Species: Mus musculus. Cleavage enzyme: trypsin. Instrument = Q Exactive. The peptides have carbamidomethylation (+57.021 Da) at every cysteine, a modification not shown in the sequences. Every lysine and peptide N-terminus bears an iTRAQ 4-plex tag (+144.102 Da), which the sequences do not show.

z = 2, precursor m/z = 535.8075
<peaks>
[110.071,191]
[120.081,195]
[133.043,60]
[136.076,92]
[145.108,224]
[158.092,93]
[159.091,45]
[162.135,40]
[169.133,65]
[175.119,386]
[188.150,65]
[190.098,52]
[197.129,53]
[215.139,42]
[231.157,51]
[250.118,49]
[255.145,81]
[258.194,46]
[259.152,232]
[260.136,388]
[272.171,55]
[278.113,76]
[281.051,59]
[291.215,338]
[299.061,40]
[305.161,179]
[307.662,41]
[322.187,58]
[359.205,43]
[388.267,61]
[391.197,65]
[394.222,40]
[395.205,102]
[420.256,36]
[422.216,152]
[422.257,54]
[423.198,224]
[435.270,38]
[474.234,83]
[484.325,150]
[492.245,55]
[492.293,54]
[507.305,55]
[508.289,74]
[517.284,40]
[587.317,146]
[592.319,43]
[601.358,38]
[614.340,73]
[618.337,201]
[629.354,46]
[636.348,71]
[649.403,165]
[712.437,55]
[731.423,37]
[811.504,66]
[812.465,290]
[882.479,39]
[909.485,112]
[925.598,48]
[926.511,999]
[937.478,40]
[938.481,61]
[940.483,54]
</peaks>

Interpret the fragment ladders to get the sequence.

A precursor at m/z 535.8075 with charge 2+ means a neutral mass of 1069.600 Da.

y series, read from the C-terminus, beginning at water plus a proton (19.018):
y1 175.119: +156.101 = R
y2 322.187: +147.068 = F
y3 435.270: +113.083 = L/I
y5 649.403: +214.133 = a gap, perhaps L/I + T
y6 812.465: +163.062 = Y
Between the last y ion and the whole peptide (MH+): 258.14 = N with the terminal +144.10

b series from the N-terminal end, starting value H+ (1.007):
b1 259.152: +258.145 = N with the terminal +144.10
b2 422.216: +163.064 = Y
b4 636.348: +214.132 = a gap, perhaps L/I + T
How far from the last b ion to MH+ minus water? 416.25 = a gap, not read here

Result: NY{214.132}LFR, incomplete where a mass is shown. Read L as L or I.

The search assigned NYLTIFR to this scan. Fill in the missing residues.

214.132 Da is LT, whose residues add up to 214.132.
Calculated mass 1069.604 Da; observed 1069.600 Da.

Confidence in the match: very strong
Peak annotations: 120.08 (immonium F), 136.08 (immonium Y), 145.11 (intact tag), 158.09 (y1-NH3), 175.12 (y1), 231.16 (a1), 259.15 (b1), 305.16 (y2-NH3), 322.19 (y2), 394.22 (a2), 422.22 (b2), 435.27 (y3), 507.31 (a3), 517.28 (b3-H2O), 618.34 (b4-H2O), 636.35 (b4), 649.40 (y5), 731.42 (b5-H2O), 812.47 (y6)